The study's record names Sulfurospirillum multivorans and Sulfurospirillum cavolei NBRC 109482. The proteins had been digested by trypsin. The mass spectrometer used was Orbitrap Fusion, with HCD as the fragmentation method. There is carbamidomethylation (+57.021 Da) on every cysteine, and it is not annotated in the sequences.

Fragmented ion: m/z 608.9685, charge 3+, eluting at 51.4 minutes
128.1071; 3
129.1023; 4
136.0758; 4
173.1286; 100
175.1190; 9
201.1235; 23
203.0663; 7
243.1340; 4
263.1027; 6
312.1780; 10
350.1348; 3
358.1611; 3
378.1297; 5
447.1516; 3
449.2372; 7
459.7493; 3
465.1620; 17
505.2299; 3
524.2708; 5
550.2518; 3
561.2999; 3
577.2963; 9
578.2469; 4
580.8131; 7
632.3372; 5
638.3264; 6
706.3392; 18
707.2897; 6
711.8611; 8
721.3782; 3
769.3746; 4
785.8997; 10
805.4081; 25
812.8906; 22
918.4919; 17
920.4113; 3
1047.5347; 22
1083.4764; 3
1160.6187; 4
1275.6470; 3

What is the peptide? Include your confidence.
1. SLSDFDIEIVEQHHR, almost certain

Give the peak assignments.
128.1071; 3 n/a
129.1023; 4 n/a
136.0758; 4 n/a
173.1286; 100 a2
175.1190; 9 y1
201.1235; 23 b2
203.0663; 7 internal SD
243.1340; 4 internal IE
263.1027; 6 internal DF
312.1780; 10 y2
350.1348; 3 internal SDF
358.1611; 3 internal DIE
378.1297; 5 internal DFD
447.1516; 3 n/a
449.2372; 7 y3
459.7493; 3 y7^2
465.1620; 17 internal SDFD
505.2299; 3 internal FDIE
524.2708; 5 y8^2
550.2518; 3 b5
561.2999; 3 n/a
577.2963; 9 y4
578.2469; 4 n/a
580.8131; 7 y9^2
632.3372; 5 n/a
638.3264; 6 y10^2
706.3392; 18 y5
707.2897; 6 n/a
711.8611; 8 y11^2
721.3782; 3 n/a
769.3746; 4 y12^2
785.8997; 10 n/a
805.4081; 25 y6
812.8906; 22 y13^2
918.4919; 17 y7
920.4113; 3 n/a
1047.5347; 22 y8
1083.4764; 3 n/a
1160.6187; 4 y9
1275.6470; 3 y10

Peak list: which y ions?
y1, y2, y3, y4, y5, y6, y7, y8, y9, y10, y11, y12 and y13.

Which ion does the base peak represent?
Peak m/z 173.1286 -> a2: the first 2 residues (SL), charge 1+, minus CO.

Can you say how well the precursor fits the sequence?
m/z calculated: 608.9674. Resulting error: +1.9 ppm.

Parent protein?
4-hydroxy-tetrahydrodipicolinate reductase (dapB, A0A2D3WII7, Sulfurospirillum cavolei), residues 132 to 146 (shared; other genes: 1).